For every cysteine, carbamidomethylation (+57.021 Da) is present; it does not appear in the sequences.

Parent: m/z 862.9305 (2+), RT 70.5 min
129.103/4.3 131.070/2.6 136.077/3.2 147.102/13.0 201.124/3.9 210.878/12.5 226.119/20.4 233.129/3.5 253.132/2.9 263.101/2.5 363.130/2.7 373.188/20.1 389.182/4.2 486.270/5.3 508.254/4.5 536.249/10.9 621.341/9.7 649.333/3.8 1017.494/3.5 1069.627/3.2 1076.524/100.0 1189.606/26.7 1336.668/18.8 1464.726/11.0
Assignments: 1076.524 = y9 | 1189.606 = y10 | 1336.668 = y11 | 1464.726 = y12 | 389.182 = b3 | 536.249 = b4 | 649.333 = b5 | 233.129 = a2 | 508.254 = a4 | 621.341 = a5 | 201.124 = int(LS) | 226.119 = int(PQ) | 373.188 = int(PQF) | 486.270 = int(PQFL) | 136.077 = Imm-Y
Call: YPQFLPMCEALSIR
Conf.: 0.90
Alternative assignments: none
Calculated monoisotopic mass: 1723.8426 Da; Precursor error: +2.2 ppm; Backbone bonds with an ion: 4 of 13; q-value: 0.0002

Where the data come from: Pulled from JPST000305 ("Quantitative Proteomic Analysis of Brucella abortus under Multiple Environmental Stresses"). The sample material stems from Brucella abortus. The sample: strain: 104-M; material: cells. Enzymatic digestion was performed using trypsin. The spectra were recorded on Q Exactive.